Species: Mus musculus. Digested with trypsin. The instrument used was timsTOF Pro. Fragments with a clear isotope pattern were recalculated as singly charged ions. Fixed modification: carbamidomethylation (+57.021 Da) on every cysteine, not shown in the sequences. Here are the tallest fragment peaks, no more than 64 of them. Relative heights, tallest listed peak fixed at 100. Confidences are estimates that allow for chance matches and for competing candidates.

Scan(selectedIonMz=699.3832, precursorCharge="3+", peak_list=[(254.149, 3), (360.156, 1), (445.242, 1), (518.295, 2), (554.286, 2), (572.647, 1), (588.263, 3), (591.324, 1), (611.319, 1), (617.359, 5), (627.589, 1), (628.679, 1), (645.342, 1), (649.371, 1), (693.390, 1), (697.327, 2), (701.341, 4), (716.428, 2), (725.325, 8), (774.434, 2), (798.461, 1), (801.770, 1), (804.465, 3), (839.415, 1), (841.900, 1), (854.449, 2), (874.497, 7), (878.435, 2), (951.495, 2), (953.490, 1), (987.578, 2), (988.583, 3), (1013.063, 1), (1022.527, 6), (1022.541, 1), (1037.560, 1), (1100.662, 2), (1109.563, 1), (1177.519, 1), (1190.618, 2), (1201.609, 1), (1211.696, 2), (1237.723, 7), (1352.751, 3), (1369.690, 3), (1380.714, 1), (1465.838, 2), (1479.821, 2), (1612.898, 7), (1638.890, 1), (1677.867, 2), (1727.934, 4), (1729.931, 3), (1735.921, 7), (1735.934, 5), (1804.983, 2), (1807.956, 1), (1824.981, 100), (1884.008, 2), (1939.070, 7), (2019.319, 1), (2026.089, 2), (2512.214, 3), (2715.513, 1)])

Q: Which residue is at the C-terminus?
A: Lysine, symbol K.

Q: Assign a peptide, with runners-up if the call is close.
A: ASLPDFLDHIIASVVENKK
Match probability: 0.99

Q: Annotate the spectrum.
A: y16 at 1824.98; int. PDFLDH at 725.33; y8 at 874.50; y11 at 1237.72; y14 at 1612.90; y5 at 617.36; y15 at 1727.93; int. PDFLD at 588.26; y12 at 1352.75; b3-H2O at 254.15; y13 at 1465.84; b16(2+) at 854.45; y9 at 987.58; y10 at 1100.66; y6 at 716.43; y4 at 518.30; b10 at 1109.56; b13 at 1380.71; int. PDF at 360.16; y16-NH3 at 1807.96; y18(2+) at 1013.06